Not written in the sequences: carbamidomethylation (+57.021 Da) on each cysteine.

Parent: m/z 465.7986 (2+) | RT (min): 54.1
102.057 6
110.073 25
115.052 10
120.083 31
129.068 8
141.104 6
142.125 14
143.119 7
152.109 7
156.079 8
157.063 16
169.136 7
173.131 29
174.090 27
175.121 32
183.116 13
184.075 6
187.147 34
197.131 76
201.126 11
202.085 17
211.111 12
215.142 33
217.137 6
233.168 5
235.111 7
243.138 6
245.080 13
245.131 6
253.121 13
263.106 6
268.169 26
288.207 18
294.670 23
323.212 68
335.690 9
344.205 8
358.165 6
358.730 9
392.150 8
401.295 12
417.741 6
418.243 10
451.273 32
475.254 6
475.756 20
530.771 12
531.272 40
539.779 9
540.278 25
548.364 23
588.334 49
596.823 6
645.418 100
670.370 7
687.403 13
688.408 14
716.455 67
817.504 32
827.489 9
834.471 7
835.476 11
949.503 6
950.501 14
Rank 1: LTAPFILR (firm, 99%)
Mods: none; Molecular formula: C45H75N11O10; Mass error: +13.7 ppm; Share of listed intensity explained: 48%; Cleavages seen: 7 of 7; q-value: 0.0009; Residues whose order the peaks leave open: none
Peak annotations: F immonium 120.08; y1 175.12; a2 187.15; b2-H2O 197.13; b2 215.14; internal PF-CO 217.14; internal PF 245.13; b3-H2O 268.17; y2 288.21; y5++ 323.21; y6++ 358.73; y3 401.30; y4 548.36; y5 645.42; y6 716.46; y7 817.50
Likely co-fragmented peptide: NSIEDFVHYIR, charge 3, m/z 464.91; its peaks: b2 202.09; y3 451.27; y4 588.33; y5 687.40; y6 834.47; y7 949.50

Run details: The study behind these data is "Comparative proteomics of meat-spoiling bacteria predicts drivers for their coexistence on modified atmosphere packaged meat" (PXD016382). Sample conditions: material: bacterial cells; medium: meat simulation medium; time: exponential growth phase. Proteolytic enzyme: trypsin. Which instrument and fragmentation? Q Exactive HF-X and HCD.